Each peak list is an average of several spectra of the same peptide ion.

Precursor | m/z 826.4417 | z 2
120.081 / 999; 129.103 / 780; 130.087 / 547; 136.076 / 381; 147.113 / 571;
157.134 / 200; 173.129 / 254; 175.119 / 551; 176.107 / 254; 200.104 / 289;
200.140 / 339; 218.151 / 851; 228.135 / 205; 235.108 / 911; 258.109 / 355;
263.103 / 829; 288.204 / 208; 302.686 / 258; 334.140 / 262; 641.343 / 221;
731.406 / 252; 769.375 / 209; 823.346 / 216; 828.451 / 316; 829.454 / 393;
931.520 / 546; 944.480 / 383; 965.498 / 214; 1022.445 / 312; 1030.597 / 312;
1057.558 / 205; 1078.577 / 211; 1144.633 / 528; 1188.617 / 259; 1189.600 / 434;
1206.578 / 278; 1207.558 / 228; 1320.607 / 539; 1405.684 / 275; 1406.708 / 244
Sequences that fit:
1. AEGLHNVSISQVELR (99%)
Mods: none
Calculated mass: 1650.8689 Da
Intensity explained: 18%
Bond coverage: 7 of 14
Species: Escherichia coli
Fragment annotation:
175.119: y1+
258.109: b3+
288.204: y2+
731.406: y6+
931.520: y8+
1030.597: y9+
1144.633: y10+

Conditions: The sample comes from Escherichia coli. Precursor fragmentation: HCD.